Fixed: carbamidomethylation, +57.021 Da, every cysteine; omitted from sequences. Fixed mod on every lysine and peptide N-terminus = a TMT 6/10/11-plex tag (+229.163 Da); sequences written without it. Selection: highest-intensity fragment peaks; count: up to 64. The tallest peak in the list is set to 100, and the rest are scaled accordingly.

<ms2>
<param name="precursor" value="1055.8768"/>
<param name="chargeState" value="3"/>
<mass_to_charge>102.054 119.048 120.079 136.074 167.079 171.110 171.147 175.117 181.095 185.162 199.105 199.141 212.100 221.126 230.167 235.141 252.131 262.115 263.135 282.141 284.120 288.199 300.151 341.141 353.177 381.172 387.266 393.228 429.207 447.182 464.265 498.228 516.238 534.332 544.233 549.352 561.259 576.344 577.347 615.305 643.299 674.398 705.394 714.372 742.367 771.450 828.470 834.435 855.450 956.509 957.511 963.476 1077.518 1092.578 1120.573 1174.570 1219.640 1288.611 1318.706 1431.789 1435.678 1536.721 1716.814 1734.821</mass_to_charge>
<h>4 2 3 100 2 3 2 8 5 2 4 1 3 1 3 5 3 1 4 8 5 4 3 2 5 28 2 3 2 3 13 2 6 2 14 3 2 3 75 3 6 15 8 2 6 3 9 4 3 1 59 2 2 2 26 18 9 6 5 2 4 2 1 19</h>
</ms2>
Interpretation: YALPPGEYVVIPTTFNPNEEGNFVLR
Assignment confidence: 0.99
Modifications: only the fixed ones
Formula: C145[13C]4H222N33[15N]O42
Calculated monoisotopic mass: 3164.6385 Da
Protein match: Uncharacterized protein (NEMVEDRAFT_v1g243450, A7S7W7)
Species: Nematostella vectensis
Neutral mass: 3164.609 Da
Residues whose order the peaks leave open: P12-T13, G21-N22
Ion assignments: 102.054: imm E, 120.079: imm F, 136.074: imm Y, 171.110: internal-PT-CO, 171.147: internal-VV-CO, 175.117: y_1, 181.095: internal-PT-H2O, 199.105: internal-PT, 199.141: internal-VV, 212.100: internal-NP, 230.167: tag ion, 235.141: internal-YV-CO, 252.131: internal-PPG, 262.115: internal-FN, 263.135: internal-YV, 282.141: internal-PTT-H2O, 284.120: internal-PGE, 288.199: y_2, 300.151: internal-PTT, 341.141: internal-PNE, 381.172: internal-PPGE, 387.266: y_3, 393.228: b_1, 447.182: internal-PGEY, 464.265: b_2, 534.332: y_4, 544.233: internal-PPGEY, 549.352: a_3, 561.259: internal-PTTFN, 577.347: b_3, 643.299: internal-PPGEYV, 674.398: b_4, 705.394: y_6, 771.450: b_5, 828.470: b_6, 834.435: y_7, 957.511: b_7, 963.476: y_8, 1077.518: y_9, 1092.578: a_8, 1120.573: b_8, 1174.570: y_10, 1219.640: b_9, 1288.611: y_11, 1318.706: b_10, 1431.789: b_11, 1435.678: y_12, 1536.721: y_13, 1716.814: y_15-H2O, 1734.821: y_15

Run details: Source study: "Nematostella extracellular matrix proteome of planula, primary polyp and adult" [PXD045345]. The specimen is from Nematostella vectensis. Conditions of this sample: material: decellularized mesoglea (extracellular matrix). Proteins were cut into peptides with trypsin. Which instrument? Q Exactive.